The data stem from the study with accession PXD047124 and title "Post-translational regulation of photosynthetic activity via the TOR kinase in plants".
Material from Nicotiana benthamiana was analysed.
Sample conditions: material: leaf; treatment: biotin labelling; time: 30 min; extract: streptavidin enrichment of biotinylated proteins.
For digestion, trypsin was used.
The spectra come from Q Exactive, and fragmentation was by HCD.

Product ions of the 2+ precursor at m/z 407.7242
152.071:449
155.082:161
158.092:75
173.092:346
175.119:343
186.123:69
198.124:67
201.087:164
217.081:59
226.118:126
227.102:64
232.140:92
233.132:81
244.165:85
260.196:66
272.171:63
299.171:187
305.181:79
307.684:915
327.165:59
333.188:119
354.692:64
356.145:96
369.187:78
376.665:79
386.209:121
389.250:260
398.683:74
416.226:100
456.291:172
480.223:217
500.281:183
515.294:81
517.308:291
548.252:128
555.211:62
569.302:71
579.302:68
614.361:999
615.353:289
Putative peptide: AEPQTIR
How sure: fairly high, 95%
Chemical formula: C34H59N11O12 | Mass error: -0.8 ppm | Cleavages seen: 4 of 6 | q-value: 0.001 | Measured neutral mass: 813.434 Da
Marked peaks:
y1-NH3	158.092
a2	173.092
y1	175.119
int(PQ-CO)	198.124
b2	201.087
int(PQ)	226.118
int(EP)	227.102
y5-NH3++	299.171
y5++	307.684
int(PQT)	327.165
y3	389.250
y4-NH3	500.281
y4	517.308
y5	614.361